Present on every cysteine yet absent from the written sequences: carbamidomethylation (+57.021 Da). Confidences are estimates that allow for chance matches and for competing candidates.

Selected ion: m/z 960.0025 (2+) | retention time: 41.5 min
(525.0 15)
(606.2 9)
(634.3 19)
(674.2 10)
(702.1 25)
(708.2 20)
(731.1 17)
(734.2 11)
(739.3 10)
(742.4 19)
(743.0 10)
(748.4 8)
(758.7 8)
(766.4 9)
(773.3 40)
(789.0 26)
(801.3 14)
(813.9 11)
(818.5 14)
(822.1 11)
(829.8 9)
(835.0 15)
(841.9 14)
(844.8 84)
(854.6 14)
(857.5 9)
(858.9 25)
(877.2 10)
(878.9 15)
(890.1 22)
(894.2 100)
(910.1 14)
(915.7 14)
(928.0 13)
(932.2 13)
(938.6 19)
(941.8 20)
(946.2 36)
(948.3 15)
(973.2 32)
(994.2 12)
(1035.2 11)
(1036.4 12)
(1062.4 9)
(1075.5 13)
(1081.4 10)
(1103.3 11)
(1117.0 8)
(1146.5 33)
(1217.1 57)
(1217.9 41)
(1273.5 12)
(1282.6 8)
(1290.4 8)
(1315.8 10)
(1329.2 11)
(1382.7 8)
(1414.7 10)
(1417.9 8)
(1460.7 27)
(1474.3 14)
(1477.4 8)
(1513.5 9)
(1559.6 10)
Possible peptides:
1. FSEAAQKAIEAAGGT(fo)VEVI (85%)
2. something else (15%)
Modified residues: formylation on T15 | Molecular formula: C84H135N21O30 | Theoretical neutral mass: 1917.9684 Da | Share of listed intensity explained: 29% | Cleavages seen: 8 of 18 | Taxon: Trichococcus patagoniensis
Interpreted peaks: 844.8 (b17²⁺ or y9), 773.3 (y8), 946.2 (b9), 1146.5 (b11), 973.2 (y10), 1460.7 (b15), 702.1 (y7), 634.3 (b6), 1075.5 (b10), 1559.6 (b16), 743.0 (y15²⁺), 606.2 (a6)

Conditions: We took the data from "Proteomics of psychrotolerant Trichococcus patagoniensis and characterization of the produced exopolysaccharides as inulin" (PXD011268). Sample origin: Trichococcus patagoniensis. Experimental condition: strain: DSM 18806T; material: cells; treatment: growth at 0 °C; extract: French press lysate, in-gel tryptic digest; fraction: gel slice d. Peptides were generated by digestion with trypsin. Spectra were acquired by CID fragmentation; the instrument was LTQ Orbitrap. Fragments were measured at unit resolution, so match them within 0.5 m/z.